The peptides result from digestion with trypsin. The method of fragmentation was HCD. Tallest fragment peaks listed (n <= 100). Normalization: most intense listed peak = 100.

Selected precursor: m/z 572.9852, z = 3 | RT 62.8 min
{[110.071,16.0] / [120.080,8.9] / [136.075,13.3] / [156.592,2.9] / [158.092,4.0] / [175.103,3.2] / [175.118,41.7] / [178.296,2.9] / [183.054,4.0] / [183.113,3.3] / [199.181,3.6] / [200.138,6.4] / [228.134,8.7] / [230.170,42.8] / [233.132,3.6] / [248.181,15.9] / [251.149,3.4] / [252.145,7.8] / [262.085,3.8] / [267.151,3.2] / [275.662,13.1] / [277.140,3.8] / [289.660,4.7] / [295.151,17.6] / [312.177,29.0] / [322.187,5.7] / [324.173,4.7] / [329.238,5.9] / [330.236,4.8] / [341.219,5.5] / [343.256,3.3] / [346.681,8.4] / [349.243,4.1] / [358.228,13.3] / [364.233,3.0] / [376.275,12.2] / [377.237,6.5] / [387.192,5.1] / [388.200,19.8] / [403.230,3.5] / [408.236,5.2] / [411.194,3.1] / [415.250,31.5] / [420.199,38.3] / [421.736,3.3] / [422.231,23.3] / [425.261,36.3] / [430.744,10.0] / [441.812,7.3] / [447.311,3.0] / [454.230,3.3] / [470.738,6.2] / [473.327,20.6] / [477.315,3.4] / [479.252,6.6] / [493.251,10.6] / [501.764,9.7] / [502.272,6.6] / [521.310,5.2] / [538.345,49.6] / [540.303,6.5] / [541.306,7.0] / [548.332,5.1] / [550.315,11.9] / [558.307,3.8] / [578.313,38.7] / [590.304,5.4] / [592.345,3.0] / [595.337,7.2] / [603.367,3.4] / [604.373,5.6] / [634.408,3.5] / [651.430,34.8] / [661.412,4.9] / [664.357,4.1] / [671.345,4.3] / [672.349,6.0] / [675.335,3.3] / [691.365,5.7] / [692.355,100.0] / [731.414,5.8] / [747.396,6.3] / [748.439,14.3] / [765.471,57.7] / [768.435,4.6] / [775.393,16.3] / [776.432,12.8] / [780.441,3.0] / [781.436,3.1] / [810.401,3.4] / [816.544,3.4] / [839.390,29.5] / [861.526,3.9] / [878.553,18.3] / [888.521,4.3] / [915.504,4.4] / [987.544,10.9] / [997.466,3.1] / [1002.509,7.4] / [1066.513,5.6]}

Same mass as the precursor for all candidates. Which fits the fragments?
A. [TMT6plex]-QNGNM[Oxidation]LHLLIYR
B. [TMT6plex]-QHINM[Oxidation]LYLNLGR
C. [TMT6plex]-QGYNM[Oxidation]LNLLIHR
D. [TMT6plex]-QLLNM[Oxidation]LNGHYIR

The peptide is [TMT6plex]-QGYNM[Oxidation]LNLLIHR (C).

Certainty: 0.99
Peak assignments: 692.36 b4, 765.47 y6, 538.35 y4, 230.17 tag ion, 175.12 y1, 578.31 b3, 425.26 y3, 651.43 y5, 415.25 b2, 839.39 b5, 312.18 y2, 878.55 y7, 295.15 y2-NH3, 775.39 b5-CH4SO, 110.07 immonium H, 748.44 y6-NH3, 358.23 b1, 136.08 immonium Y, 550.32 a3, 228.13 LN internal, 200.14 LN-CO internal, 1066.51 b7, 341.22 LNL internal, 408.24 y3-NH3, 330.24 a1, 664.36 a4, 158.09 y1-NH3, 861.53 y7-NH3, 262.09 NM[Oxidation] internal, 634.41 y5-NH3, 251.15 IH internal, 477.32 LLIH internal, 675.34 b4-NH3, 364.23 LIH internal, 156.59 y2++